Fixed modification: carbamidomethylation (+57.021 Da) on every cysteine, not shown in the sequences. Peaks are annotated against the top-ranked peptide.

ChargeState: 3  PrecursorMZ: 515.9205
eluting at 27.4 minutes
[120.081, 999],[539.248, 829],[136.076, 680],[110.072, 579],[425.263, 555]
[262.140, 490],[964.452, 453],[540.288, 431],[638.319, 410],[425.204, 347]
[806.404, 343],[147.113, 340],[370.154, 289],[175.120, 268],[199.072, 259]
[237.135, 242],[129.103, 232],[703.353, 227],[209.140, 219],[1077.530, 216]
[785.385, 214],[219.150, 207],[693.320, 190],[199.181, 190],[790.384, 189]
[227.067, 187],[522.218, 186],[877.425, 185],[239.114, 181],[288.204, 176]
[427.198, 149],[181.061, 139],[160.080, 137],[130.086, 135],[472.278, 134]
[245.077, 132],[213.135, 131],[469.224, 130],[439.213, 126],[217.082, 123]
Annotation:
175.120 y1 +R
288.204 y2 +L
425.263 y3 +H
213.135 y3++
540.288 y4 +D
703.353 y5 +Y
790.384 y6 +S
877.425 y7 +S
439.213 y7++
964.452 y8 +S
1077.530 y9 +L
370.154 b3 +MTH
469.224 b4 +V
110.072 immonium H
136.076 immonium Y
ID: MTHVLSSSYDHLR
Confidence: 99%
Modifications: none
Molecular formula: C66H104N20O21S
Calculated mass: 1544.7406 Da
Explained intensity: 40%
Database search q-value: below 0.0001
Species: Gibberella zeae

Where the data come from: The material is from Fusarium graminearum. Sample conditions: extract: stress granule-enriched fraction. The proteins underwent trypsin digestion. Tandem mass spectra were obtained on Q Exactive.